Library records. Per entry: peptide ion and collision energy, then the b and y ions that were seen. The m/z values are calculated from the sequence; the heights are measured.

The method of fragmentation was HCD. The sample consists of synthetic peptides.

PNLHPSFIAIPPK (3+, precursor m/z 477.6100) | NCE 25
147.113 [7] <y1>
171.113 [1] <y3++>
212.103 [5] <b2>
227.655 [1] <y4++>
231.627 [2] <b4++>
244.166 [16] <y2>
263.173 [1] <y5++>
280.153 [2] <b5++>
319.715 [2] <y6++>
323.669 [17] <b6++>
325.187 [6] <b3>
341.218 [100] <y3>
393.250 [1] <y7++>
397.203 [12] <b7++>
453.745 [14] <b8++>
454.302 [10] <y4>
462.246 [26] <b4>
485.292 [36] <y9++>
489.264 [28] <b9++>
525.340 [19] <y5>
545.806 [5] <b10++>
553.821 [3] <y10++>
559.299 [1] <b5>
594.332 [1] <b11++>
610.364 [3] <y11++>
638.424 [9] <y6>
646.331 [3] <b6>
667.385 [13] <y12++>
785.492 [9] <y7>
793.399 [14] <b7>
872.524 [4] <y8>
906.483 [4] <b8>
969.577 [6] <y9>
977.520 [17] <b9>
1090.604 [4] <b10>
1106.636 [1] <y10>

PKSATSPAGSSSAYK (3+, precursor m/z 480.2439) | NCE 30
147.113 [12] <y1>
226.155 [10] <b2>
310.176 [15] <y2>
335.182 [18] <b7++>
370.701 [10] <b8++>
381.213 [6] <y3>
434.214 [87] <y9++>
468.245 [13] <y4>
555.277 [17] <y5>
572.304 [37] <b6>
642.309 [18] <y6>
671.336 [7] <y14++>
699.331 [100] <y7>
770.368 [57] <y8>
867.421 [19] <y9>

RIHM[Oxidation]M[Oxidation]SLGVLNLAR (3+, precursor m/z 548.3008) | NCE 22
175.119 [10] <y1>
246.156 [7] <y2>
277.647 [6] <b4++>
293.687 [3] <y5++>
343.221 [5] <y6++>
351.165 [12] <b5++>
359.240 [7] <y3>
394.681 [54] <b6++>
407.251 [17] <b3>
451.223 [41] <b7++>
473.283 [39] <y4>
479.733 [58] <b8++>
529.268 [73] <b9++>
545.308 [4] <y10++>
585.810 [16] <b10++>
586.367 [56] <y5>
618.826 [20] <y11++>
642.831 [12] <b11++>
685.436 [12] <y6>
687.355 [23] <y12++>
699.373 [12] <b12++>
734.892 [3] <b13++>
742.457 [100] <y7>
743.897 [5] <y13++>
855.541 [12] <y8>
942.573 [6] <y9>
958.460 [4] <b8>

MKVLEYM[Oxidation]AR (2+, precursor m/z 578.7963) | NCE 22
175.119 [2] <y1>
246.156 [2] <y2>
260.143 [68] <b2>
359.211 [46] <b3>
393.191 [4] <y3>
449.229 [2] <y7++>
472.295 [16] <b4>
513.276 [25] <y8++>
556.255 [30] <y4>
601.338 [15] <b5>
685.297 [38] <y5>
764.401 [2] <b6>
798.381 [75] <y6>
897.450 [100] <y7>
911.437 [1] <b7>
982.474 [1] <b8>
1025.545 [4] <y8>

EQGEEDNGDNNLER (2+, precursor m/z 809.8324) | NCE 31
175.119 [41] <y1>
258.108 [33] <b2>
304.162 [48] <y2>
315.130 [11] <b3>
417.246 [28] <y3>
444.173 [7] <b4>
531.289 [27] <y4>
573.215 [3] <b5>
588.250 [2] <y10++>
645.331 [63] <y5>
681.282 [3] <y12++>
688.242 [1] <b6>
745.311 [2] <y13++>
760.358 [27] <y6>
817.380 [97] <y7>
931.423 [87] <y8>
1046.450 [100] <y9>
1175.492 [76] <y10>
1304.535 [13] <y11>
1361.556 [83] <y12>

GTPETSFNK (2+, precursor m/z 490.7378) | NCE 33
147.113 [14] <y1>
159.076 [14] <b2>
261.156 [14] <y2>
408.224 [7] <y3>
411.703 [100] <y7++>
462.227 [1] <y8++>
495.256 [12] <y4>
596.304 [44] <y5>
725.346 [27] <y6>
822.399 [40] <y7>

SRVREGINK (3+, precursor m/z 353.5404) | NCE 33
147.113 [100] <y1>
216.134 [4] <y4++>
244.140 [6] <b2>
250.159 [23] <b4++>
261.156 [10] <y2>
314.680 [20] <b5++>
343.191 [86] <b6++>
399.733 [26] <b7++>
408.240 [30] <y7++>
456.754 [60] <b8++>
685.374 [12] <b6>

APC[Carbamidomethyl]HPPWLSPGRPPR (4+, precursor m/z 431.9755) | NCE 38
169.097 [18] <b2>
175.119 [100] <y1>
256.149 [20] <y7+++>
272.172 [20] <y2>
340.204 [38] <y6++>
369.224 [31] <y3>
383.720 [28] <y7++>
388.221 [10] <y10+++>
420.572 [19] <y11+++>
440.262 [48] <y8++>
533.301 [43] <y9++>
581.828 [93] <y10++>
630.354 [67] <y11++>
679.400 [19] <y6>
766.432 [17] <y7>
879.516 [9] <y8>

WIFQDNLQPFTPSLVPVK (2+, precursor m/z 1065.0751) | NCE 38
147.113 [23] <y1>
246.181 [12] <y2>
300.171 [35] <b2>
343.234 [100] <y3>
442.302 [17] <y4>
447.239 [7] <b3>
494.297 [3] <y9++>
555.386 [3] <y5>
575.298 [3] <b4>
642.419 [1] <y6>
690.325 [5] <b5>
739.471 [26] <y7>
804.367 [3] <b6>
840.519 [5] <y8>
917.452 [3] <b7>
987.587 [1] <y9>
1045.510 [2] <b8>
1084.640 [23] <y10>
1212.699 [2] <y11>
1325.783 [1] <y12>

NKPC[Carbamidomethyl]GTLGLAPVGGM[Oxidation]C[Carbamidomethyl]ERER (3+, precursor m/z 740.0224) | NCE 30
175.119 [3] <y1>
230.635 [2] <y3++>
243.145 [14] <b2>
603.771 [2] <y10++>
639.290 [3] <y11++>
695.832 [2] <y12++>
724.343 [5] <y13++>
735.366 [3] <b15++>
780.885 [6] <y14++>
828.403 [4] <b8>
859.919 [12] <y16++>
939.935 [9] <y17++>
957.953 [6] <b18++>
988.461 [100] <y18++>